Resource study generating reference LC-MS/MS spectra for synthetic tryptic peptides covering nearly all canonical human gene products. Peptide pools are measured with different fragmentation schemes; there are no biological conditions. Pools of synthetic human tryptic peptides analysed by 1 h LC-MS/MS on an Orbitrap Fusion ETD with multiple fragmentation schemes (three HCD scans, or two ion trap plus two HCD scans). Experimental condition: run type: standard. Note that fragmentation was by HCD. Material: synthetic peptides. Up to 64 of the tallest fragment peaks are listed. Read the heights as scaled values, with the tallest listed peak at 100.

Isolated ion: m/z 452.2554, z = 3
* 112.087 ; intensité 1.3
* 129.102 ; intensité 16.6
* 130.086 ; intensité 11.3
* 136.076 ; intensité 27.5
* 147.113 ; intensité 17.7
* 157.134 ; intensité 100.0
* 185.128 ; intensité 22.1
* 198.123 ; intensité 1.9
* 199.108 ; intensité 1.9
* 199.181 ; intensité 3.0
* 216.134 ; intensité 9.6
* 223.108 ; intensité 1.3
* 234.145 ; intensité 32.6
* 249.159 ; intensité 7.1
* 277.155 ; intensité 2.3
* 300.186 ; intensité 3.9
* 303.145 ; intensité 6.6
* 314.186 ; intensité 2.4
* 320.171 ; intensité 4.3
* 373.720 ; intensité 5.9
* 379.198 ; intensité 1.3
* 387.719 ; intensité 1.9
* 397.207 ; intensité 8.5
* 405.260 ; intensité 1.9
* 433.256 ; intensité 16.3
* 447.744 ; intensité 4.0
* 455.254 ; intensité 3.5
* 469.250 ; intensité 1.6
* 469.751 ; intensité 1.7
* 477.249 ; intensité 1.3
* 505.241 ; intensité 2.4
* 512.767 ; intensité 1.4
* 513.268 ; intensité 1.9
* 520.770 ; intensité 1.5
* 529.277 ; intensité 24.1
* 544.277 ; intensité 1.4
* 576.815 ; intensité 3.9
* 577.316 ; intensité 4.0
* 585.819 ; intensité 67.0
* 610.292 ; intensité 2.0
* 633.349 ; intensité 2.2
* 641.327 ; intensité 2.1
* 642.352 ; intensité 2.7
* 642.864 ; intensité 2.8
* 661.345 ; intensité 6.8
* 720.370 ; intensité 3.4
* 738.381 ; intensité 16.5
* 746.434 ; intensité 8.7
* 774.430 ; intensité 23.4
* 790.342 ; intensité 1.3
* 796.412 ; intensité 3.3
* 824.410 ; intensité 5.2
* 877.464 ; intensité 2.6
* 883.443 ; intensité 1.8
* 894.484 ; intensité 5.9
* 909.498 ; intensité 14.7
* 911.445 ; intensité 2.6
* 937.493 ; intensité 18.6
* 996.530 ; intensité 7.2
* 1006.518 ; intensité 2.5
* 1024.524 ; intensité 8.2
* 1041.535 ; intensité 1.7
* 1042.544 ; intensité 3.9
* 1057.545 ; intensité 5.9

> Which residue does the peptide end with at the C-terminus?
The residue is lysine (K).

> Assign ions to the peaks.
  147.113 y1 +K
  234.145 y2 +S
  397.207 y3 +Y
  199.108 y3 2+
  544.277 y4 +F
  641.327 y5 +P
  738.381 y6 +P
  894.484 y7 +R
  447.744 y7 2+
  1057.545 y8 +Y
  529.277 y8 2+
  585.819 y9 2+ +L
  185.128 b2 +AI
  129.102 y1-H2O
  130.086 y1-NH3
  216.134 y2-H2O
  379.198 y3-H2O
  720.370 y6-H2O
  877.464 y7-NH3
  576.815 y9-H2O 2+
  633.349 y10-H2O 2+
  300.186 b5-H2O 2+
  157.134 a2
  249.159 int(LY-CO)
  277.155 int(LY)
  320.171 int(YR)
  433.256 int(LYR)
  505.241 int(PPFY)
  112.087 R-NH3 immonium
  136.076 Y immonium
  577.316 y9-H2O 2+ M+1

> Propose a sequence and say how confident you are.
* AILYRPPFYSK 99%

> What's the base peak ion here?
m/z 157.134 is assigned as a2, that is, the first 2 residues (AI), charge 1+, minus CO.

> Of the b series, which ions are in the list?
b2.

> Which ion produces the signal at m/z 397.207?
At m/z 397.207 the ion is y3, which denotes the last 3 residues (YSK), charge 1+.

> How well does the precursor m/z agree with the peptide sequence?
Expected m/z 452.2554; deviation -0.1 ppm.